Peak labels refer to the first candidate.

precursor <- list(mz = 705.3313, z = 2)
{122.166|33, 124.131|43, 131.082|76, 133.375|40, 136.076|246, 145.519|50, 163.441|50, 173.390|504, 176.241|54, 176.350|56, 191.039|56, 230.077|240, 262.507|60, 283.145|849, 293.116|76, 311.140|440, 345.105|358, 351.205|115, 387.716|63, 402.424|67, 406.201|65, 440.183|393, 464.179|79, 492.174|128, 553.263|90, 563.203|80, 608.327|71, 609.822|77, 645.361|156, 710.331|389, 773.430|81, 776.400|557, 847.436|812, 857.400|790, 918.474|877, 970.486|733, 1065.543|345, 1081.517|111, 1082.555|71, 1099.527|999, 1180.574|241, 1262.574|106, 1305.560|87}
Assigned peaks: 351.205 = y3+ +GFK | 710.331 = y6+ +C(cam)QA | 857.400 = y7+ +F | 970.486 = y8+ +L | 1099.527 = y9+ +E | 311.140 = b2+ +FY | 440.183 = b3+ +E | 553.263 = b4+ +L | 1081.517 = y9-H2O+ | 283.145 = a2+ | 293.116 = internal YE | 406.201 = internal YEL | 136.076 = immonium Y
Sequences that fit:
- FYELFC(cam)QAGFK (confident)
Molecular formula: C68H92N14O17S; Bonds covered: 5 of 10; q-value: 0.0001; From protein: Type I restriction enzyme endonuclease subunit (hsdR, A0A0D8FU28); Precursor neutral mass: 1408.648 Da

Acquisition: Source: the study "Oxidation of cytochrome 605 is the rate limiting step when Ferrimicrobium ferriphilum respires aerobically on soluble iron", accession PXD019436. Sample origin: Ferrimicrobium acidiphilum DSM 19497. Recorded for this sample: run type: fraction series; strain: DSM 19497; material: cells; fraction: basic reverse phase fraction 05. enzyme=trypsin. The spectra come from Orbitrap Fusion, and fragmentation was by HCD.